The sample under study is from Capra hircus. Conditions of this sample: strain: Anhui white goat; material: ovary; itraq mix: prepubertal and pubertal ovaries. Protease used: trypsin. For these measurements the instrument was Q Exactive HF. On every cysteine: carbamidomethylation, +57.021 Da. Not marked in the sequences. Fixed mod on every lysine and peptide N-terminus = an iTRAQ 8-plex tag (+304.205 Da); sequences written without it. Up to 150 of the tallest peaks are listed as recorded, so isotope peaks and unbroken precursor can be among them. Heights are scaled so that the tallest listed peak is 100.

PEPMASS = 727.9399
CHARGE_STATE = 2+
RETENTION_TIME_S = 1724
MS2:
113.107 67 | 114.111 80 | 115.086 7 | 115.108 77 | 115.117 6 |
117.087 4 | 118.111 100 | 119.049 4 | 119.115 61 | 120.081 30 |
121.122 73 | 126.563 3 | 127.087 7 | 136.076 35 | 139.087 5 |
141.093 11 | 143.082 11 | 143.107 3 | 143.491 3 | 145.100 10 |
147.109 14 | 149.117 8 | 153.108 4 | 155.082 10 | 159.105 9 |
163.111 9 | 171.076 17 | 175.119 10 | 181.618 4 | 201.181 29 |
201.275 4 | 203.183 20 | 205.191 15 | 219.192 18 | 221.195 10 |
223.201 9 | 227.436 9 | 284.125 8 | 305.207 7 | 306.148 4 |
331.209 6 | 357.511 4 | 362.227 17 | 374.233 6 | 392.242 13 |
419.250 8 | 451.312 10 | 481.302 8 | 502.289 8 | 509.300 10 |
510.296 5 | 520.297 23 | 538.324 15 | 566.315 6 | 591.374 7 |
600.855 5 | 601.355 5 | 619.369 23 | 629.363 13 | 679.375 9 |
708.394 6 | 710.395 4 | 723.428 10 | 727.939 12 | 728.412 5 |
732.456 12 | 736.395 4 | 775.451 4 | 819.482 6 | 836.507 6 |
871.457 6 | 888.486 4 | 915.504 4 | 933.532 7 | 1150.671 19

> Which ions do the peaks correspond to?
reporter ion 113.107; reporter ion 114.111; reporter ion 115.108; reporter ion 115.117; reporter ion 118.111; reporter ion 119.115; reporter ion 121.122; b1 392.242; y1 451.312; b2-H2O 502.289; b2 520.297; a3 591.374; b3 619.369; y4 723.428; precursor^2 727.939; b4 732.456; b5 819.482; y5 836.507; b6-H2O 915.504; b6 933.532

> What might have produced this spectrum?
1. SQVISNAK [0.99]

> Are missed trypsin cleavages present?
Zero missed sites.